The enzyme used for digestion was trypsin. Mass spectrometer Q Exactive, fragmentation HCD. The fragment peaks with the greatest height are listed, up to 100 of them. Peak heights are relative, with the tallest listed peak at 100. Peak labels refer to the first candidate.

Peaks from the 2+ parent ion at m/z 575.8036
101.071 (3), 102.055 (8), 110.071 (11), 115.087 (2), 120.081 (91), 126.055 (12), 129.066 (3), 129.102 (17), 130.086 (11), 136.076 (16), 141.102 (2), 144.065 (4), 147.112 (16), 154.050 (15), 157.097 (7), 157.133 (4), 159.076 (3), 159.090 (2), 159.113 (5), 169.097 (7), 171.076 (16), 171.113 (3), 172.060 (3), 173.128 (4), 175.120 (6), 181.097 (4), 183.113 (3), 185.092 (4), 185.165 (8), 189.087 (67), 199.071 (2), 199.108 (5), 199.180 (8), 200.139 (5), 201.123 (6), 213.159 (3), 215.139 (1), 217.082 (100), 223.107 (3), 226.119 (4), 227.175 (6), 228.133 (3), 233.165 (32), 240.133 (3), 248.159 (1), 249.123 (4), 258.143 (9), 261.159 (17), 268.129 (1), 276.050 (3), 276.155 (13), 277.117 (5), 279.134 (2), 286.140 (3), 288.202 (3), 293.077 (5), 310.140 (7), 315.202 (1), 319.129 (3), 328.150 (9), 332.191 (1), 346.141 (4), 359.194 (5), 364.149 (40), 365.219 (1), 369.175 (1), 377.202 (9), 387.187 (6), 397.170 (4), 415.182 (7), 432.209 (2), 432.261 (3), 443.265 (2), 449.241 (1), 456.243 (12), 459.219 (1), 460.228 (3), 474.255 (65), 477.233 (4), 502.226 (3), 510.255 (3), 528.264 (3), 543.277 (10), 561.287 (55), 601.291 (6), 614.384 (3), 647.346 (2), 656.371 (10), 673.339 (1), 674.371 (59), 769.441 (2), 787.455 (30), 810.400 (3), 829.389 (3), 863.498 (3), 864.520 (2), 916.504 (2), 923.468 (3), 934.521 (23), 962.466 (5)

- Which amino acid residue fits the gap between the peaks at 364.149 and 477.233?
  Spacing 113.084 -> leucine or isoleucine (L/I), residue mass 113.084.

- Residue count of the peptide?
  Length: 10 residues.

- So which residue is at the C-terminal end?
  Lysine (K).

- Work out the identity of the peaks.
  102.055 (imm. E); 120.081 (imm. F); 129.102 (y1-H2O); 130.086 (y1-NH3); 147.112 (y1); 157.097 (internal-SP-CO); 171.113 (internal-PT-CO); 173.128 (internal-LS-CO); 181.097 (internal-PT-H2O); 183.113 (internal-LS-H2O); 185.092 (internal-SP); 189.087 (a2); 199.071 (b2-H2O); 199.108 (internal-PT); 199.180 (internal-LL-CO); 201.123 (internal-LS); 217.082 (b2); 227.175 (internal-LL); 233.165 (internal-FL-CO); 249.123 (internal-EF-CO); 258.143 (y2-H2O); 261.159 (internal-FL); 268.129 (internal-SPT-H2O); 276.155 (y2); 277.117 (internal-EF); 286.140 (internal-SPT); 310.140 (internal-PTE-H2O); 328.150 (internal-PTE); 346.141 (b3-H2O); 359.194 (y3-H2O); 364.149 (b3); 377.202 (y3); 415.182 (internal-SPTE); 449.241 (a4); 456.243 (y4-H2O); 459.219 (b4-H2O); 474.255 (y4); 477.233 (b4); 543.277 (y5-H2O); 561.287 (y5); 674.371 (y6); 769.441 (y7-H2O); 787.455 (y7); 916.504 (y8-H2O); 934.521 (y8)

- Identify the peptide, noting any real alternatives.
  SEFLLSPTEK, 99%

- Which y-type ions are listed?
  y1, y2, y3, y4, y5, y6, y7 and y8.

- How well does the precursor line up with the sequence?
  The calculated m/z is 575.8032, so the error is +0.8 ppm.

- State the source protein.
  GM06687p (Lint-1, Q95S76), residues 482 to 491.

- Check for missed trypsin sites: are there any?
  The peptide contains none.